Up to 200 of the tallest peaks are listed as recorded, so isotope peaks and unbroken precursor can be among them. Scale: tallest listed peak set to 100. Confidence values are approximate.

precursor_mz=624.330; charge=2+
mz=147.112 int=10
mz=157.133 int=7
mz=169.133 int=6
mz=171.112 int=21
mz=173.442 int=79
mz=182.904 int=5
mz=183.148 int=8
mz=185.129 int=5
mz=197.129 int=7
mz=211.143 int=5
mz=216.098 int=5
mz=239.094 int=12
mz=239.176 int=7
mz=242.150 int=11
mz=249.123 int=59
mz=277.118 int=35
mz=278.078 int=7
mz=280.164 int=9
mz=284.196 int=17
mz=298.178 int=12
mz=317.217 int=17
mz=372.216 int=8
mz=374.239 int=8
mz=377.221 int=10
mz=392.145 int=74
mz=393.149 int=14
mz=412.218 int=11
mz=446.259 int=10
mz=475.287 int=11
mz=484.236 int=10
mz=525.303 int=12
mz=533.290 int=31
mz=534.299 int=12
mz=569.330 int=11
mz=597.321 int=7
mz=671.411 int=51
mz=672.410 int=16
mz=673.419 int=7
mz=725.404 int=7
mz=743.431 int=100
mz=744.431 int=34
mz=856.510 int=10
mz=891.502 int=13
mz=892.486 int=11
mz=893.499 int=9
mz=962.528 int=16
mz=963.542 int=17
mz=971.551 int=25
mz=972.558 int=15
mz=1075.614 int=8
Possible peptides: {"FEDLPISEGIK": "confident, 99%"}
Modified residues: none | Formula: C57H90N12O19 | Theoretical neutral mass: 1246.6445 Da | Share of listed intensity explained: 53% | Bond coverage: 7 of 10 | Protein: ATP-dependent RNA helicase CshA (CD630_07610, Q189V7) | Neutral mass: 1246.645 Da
Ion assignments: y1 at 147.112 | y3 at 317.217 | y4 at 446.259 | y5 at 533.290 | y7 at 743.431 | y7²⁺ at 372.216 | y8 at 856.510 | b2 at 277.118 | b3 at 392.145 | a2 at 249.123 | internal GI at 171.112 | internal LP-CO at 183.148 | internal LP at 211.143 | internal PIS-H2O at 280.164 | internal PIS at 298.178 | internal PISEG at 484.236 | internal PISEGI at 597.321 | b3 M+1 at 393.149 | y5 M+1 at 534.299 | y7 M+1 at 744.431

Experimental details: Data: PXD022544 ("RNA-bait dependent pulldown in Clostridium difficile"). The specimen is from Clostridioides difficile 630. RNA-binding proteins of Clostridium difficile strain 630 were captured from cell lysate with biotinylated bait RNAs on streptavidin beads and identified by mass spectrometry. Recorded for this sample: strain: 630; material: cell lysate; extract: RNA-bait pull-down eluate (streptavidin beads). Proteolysis was carried out with trypsin. Which instrument and fragmentation? Orbitrap Fusion and HCD.